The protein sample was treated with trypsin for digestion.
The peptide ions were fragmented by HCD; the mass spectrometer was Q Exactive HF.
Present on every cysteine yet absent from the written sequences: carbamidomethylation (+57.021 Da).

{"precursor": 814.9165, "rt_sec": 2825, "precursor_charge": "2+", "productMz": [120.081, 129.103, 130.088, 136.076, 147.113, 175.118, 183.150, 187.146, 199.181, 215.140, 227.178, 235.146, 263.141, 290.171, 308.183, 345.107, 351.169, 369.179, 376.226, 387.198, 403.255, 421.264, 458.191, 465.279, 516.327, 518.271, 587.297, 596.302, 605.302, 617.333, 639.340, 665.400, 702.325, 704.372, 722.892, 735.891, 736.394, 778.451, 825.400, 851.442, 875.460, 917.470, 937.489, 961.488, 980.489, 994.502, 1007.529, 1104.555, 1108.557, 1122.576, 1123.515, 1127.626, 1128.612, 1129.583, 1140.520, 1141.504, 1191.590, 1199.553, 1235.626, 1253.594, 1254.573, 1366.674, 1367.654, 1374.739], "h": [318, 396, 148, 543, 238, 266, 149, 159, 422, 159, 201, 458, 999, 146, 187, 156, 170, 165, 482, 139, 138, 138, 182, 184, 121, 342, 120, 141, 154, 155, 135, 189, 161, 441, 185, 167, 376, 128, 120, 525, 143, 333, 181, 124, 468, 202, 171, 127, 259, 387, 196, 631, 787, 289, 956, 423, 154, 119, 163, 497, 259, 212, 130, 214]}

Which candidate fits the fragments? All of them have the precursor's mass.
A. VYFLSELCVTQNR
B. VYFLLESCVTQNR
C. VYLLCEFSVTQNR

Answer: C
The matched b and y ions number 5 for A, 5 for B and 11 for C.

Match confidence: high
Annotated peaks: {"263.141": "b2", "1140.520": "y9", "136.076": "Imm-Y", "851.442": "y7", "1253.594": "y10", "376.226": "b3", "980.489": "y8", "235.146": "a2", "704.372": "y6", "518.271": "y4", "120.081": "Imm-F", "175.118": "y1", "1366.674": "y11", "617.333": "y5"}